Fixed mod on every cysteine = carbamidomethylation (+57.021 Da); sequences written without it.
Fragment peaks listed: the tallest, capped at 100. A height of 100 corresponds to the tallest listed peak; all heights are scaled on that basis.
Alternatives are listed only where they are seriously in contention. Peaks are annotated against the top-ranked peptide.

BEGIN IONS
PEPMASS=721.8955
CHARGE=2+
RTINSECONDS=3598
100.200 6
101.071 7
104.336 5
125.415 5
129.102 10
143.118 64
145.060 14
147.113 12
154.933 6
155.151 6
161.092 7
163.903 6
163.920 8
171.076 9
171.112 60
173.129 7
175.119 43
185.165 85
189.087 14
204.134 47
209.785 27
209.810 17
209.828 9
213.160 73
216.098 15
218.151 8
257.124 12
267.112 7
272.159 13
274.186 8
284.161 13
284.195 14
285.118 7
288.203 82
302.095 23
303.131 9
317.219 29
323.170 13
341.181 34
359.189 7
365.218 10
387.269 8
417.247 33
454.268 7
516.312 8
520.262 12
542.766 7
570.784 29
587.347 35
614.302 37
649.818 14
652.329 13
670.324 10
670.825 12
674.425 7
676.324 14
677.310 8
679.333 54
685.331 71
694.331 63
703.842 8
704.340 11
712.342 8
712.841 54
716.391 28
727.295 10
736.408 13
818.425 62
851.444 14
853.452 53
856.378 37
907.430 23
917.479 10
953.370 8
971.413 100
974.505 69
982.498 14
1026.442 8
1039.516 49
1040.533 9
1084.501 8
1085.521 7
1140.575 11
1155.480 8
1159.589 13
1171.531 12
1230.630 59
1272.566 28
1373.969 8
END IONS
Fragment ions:
147.113 y(1)+
204.134 y(2)+
317.219 y(3)+
818.425 y(8)+
917.479 y(9)+
974.505 y(10)+
1159.589 y(12)+
1230.630 y(13)+
213.160 b(2)+
284.195 b(3)+
129.102 y(1)-H2O+
185.165 a(2)+
257.124 internal-AGQ
101.071 Imm-Q
Top candidate: LVAGQGVGDETVIGK
Reliability: 99%
Molecular formula: C62H107N17O22
Precursor mass error: -0.8 ppm
Bonds covered: 8 of 14
Neutral mass: 1441.776 Da
Stretches of unproven order: L1-V2, G4-Q5, G8-V12
Further peaks fit a co-eluting peptide: AVTSIDGM[Oxidation]TADFAK (2+, m/z 721.84): b(2)+ 171.112, y(2)+ 218.151, b(3)+ 272.159, b(4)+ 359.189, y(3)+ 365.218, y(6)+ 652.329, y(9)+ 971.413, y(10)+ 1084.501, y(11)+ 1171.531

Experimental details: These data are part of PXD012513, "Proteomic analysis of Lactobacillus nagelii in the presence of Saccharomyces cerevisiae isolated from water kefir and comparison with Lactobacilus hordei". Experimental condition: organism: Liquorilactobacillus hordei; strain: TMW 1.1822; material: whole culture cells; treatment: none (single culture); time: 10 hour; medium: water kefir medium. Digested with trypsin. Setup: Q Exactive HF, HCD.